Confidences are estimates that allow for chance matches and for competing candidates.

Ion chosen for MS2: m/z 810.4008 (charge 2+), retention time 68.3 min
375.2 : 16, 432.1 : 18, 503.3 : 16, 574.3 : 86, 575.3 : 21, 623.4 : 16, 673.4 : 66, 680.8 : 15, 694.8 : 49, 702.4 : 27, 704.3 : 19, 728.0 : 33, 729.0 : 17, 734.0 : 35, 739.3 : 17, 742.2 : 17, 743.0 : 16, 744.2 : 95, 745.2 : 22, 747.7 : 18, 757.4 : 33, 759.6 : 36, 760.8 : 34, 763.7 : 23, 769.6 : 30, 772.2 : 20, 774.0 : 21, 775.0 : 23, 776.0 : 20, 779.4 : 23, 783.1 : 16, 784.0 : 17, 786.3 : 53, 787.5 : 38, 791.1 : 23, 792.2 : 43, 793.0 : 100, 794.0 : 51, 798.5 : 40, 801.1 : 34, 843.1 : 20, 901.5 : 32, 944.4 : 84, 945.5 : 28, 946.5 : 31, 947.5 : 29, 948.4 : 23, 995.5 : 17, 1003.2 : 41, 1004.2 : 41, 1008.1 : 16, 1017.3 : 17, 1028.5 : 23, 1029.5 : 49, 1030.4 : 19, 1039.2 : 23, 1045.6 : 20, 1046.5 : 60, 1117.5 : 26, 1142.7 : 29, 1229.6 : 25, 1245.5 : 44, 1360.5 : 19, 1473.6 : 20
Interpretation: GSDMSLQDIVAQDIK
Reliability: confident, 99%
Mods: none | Theoretical neutral mass: 1618.7872 Da | Precursor mass error: -0.1 ppm | Matched intensity: 32% | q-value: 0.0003 | Precursor neutral mass: 1618.787 Da
Peak identities:
ion	m/z
y3	375.2
y4	503.3
y5	574.3
y5 M+1	575.3
y6	673.4
y12++	680.8
y7	786.3
parent-H2O++	801.1
y8	901.5
b10-H2O	1028.5
y9	1029.5
y9 M+1	1030.4
b10	1046.5
b11	1117.5
y10	1142.7
y11	1229.6
b12	1245.5
b13	1360.5
b14	1473.6

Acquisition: Only two runs are present: one labelled as a control and one labelled 'PDSSalt', probably a salt treatment or a different sample type. Digest: trypsin. The spectra were recorded with CID fragmentation. MS2 resolution: low (0.5 m/z tolerance).